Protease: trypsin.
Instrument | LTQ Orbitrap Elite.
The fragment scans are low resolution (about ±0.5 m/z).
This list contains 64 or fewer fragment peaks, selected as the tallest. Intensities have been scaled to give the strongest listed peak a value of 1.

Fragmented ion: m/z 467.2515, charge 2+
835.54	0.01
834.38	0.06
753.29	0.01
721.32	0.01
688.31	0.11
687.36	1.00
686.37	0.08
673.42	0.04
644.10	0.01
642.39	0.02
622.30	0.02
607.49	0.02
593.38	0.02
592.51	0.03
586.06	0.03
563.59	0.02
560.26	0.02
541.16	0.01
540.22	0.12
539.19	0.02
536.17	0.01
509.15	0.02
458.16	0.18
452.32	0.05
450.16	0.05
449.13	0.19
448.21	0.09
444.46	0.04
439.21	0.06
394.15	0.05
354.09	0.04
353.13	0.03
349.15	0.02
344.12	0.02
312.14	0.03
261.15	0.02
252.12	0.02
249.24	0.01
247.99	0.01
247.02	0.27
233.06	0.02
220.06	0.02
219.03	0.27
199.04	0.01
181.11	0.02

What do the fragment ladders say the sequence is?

The 2+ precursor ion, m/z 467.2515, has neutral mass 932.488 Da.

Take water plus a proton (19.018) as the start and read the y series from the C-terminus:
y(n) 181.11: +162.09 = a gap, left open
y(n) 312.14: +131.03 = M
y(n) 540.22: +228.08 = possibly D + L/I, or E + V, or M + P, or N + N
y(n) 687.36: +147.14 = F
y(n) 834.38: +147.02 = F
MH+ - last y ion: 99.12 = V

b ladder, read from the N-terminal end, beginning with a proton (1.007):
b2 247.02: +246.01 = possibly D + M, or F + V, or M(+15.99) + V
b3 394.15: +147.13 = F
b4 509.15: +115.00 = D
b5 622.30: +113.15 = L/I
The gap from the last b ion to the whole peptide (MH+, less water) is 293.19, which corresponds to possibly H + R

Together the steps give VFFDLM<gap 162.09>, with each open stretch written as its mass. Any L could be I.

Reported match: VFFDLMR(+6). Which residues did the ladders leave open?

R(+6) weighs 162.121, for the gap of 162.09.
Peptide mass: 932.489 Da (calculated).

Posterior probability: 0.99
Labelled peaks: 181.11 [y1], 219.03 [a2], 247.02 [b2], 312.14 [y2], 394.15 [b3], 458.16 [p-H2O 2+], 509.15 [b4], 540.22 [y4], 541.16 [y4 isotope], 622.30 [b5], 687.36 [y5], 688.31 [y5 isotope], 834.38 [y6], 835.54 [y6 isotope]